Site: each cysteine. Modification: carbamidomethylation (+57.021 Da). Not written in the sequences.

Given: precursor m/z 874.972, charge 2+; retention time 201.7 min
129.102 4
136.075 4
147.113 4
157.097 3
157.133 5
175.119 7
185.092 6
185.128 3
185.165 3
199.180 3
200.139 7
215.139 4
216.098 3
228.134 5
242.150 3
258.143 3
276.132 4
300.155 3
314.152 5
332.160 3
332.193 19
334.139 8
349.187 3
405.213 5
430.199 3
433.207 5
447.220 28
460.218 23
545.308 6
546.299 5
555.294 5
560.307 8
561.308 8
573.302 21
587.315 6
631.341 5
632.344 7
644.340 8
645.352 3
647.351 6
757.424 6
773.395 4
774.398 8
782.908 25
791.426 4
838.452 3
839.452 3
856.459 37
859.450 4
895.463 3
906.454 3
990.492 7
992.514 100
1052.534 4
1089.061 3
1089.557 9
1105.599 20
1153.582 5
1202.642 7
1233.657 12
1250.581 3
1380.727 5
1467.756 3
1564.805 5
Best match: ALPSFQLPTFSSGQLR, probability 0.99
Molecular formula: C80H125N21O23; Calculated monoisotopic mass: 1747.9257 Da; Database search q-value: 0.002; Observed mass: 1747.929 Da; Order not shown by the fragments: T9-F10, S11-L15
What each peak is:
ion	m/z
y1	175.119
y6	647.351
y8	895.463
y9	992.514
y10	1105.599
y11	1233.657
y12	1380.727
y13	1467.756
y14	1564.805
y14^2	782.908
y15^2	839.452
b2	185.128
b6	644.340
b7	757.424
y14-NH3^2	774.398
a2	157.133
int PS-CO	157.097
int PS	185.092
int QL	242.150
int FQ	276.132
int PSF-H2O	314.152
int PSF	332.160
int PTFS	433.207
int PSFQ	460.218
int PSFQL	573.302

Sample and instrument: The proteins underwent trypsin digestion. Spectra were recorded on Q Exactive using HCD fragmentation.